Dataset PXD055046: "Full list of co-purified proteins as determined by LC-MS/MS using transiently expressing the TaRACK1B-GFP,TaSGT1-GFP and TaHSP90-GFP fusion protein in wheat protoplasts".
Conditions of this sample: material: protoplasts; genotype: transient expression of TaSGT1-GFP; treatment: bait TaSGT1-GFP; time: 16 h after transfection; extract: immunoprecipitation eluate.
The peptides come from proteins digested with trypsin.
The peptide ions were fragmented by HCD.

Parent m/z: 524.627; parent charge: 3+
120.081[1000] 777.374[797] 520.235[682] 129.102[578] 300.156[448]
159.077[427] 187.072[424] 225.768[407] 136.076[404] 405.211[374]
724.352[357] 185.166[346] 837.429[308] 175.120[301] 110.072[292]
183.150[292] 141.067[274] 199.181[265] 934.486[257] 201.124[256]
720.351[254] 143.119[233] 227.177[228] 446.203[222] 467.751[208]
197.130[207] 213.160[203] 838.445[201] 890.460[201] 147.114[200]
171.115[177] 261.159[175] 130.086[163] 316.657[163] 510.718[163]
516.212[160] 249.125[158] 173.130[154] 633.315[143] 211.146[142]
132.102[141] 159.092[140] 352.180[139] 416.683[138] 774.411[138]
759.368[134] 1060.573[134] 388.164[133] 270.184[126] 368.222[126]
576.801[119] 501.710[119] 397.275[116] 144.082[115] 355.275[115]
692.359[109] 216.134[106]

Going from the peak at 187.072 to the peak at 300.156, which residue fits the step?
The distance between the peaks is 113.084, which fits the residue mass of leucine or isoleucine (L/I), 113.084.

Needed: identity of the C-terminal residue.
K = lysine.

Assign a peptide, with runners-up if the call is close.
GELLVGILGSLDSGNK
Probability: 0.99

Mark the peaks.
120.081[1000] [n/a] 777.374[797] [y8] 520.235[682] [y5] 129.102[578] [y1-H2O] 300.156[448] [b3]
159.077[427] [a2] 187.072[424] [b2] 225.768[407] [n/a] 136.076[404] [n/a] 405.211[374] [y4]
724.352[357] [n/a] 185.166[346] [n/a] 837.429[308] [n/a] 175.120[301] [n/a] 110.072[292] [n/a]
183.150[292] [n/a] 141.067[274] [n/a] 199.181[265] [n/a] 934.486[257] [n/a] 201.124[256] [n/a]
720.351[254] [y7] 143.119[233] [n/a] 227.177[228] [n/a] 446.203[222] [n/a] 467.751[208] [n/a]
197.130[207] [n/a] 213.160[203] [n/a] 838.445[201] [n/a] 890.460[201] [y9] 147.114[200] [y1]
171.115[177] [n/a] 261.159[175] [y2] 130.086[163] [y1-NH3] 316.657[163] [n/a] 510.718[163] [n/a]
516.212[160] [n/a] 249.125[158] [n/a] 173.130[154] [n/a] 633.315[143] [y6] 211.146[142] [n/a]
132.102[141] [n/a] 159.092[140] [n/a] 352.180[139] [n/a] 416.683[138] [n/a] 774.411[138] [n/a]
759.368[134] [y8-H2O] 1060.573[134] [y11] 388.164[133] [n/a] 270.184[126] [int. LVG] 368.222[126] [n/a]
576.801[119] [n/a] 501.710[119] [n/a] 397.275[116] [n/a] 144.082[115] [n/a] 355.275[115] [n/a]
692.359[109] [n/a] 216.134[106] [n/a]

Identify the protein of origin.
Oxalate oxidase GF-2.8 (P15290), residues 125 to 140; it is shared, with other genes numbering 28.

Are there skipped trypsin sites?
No.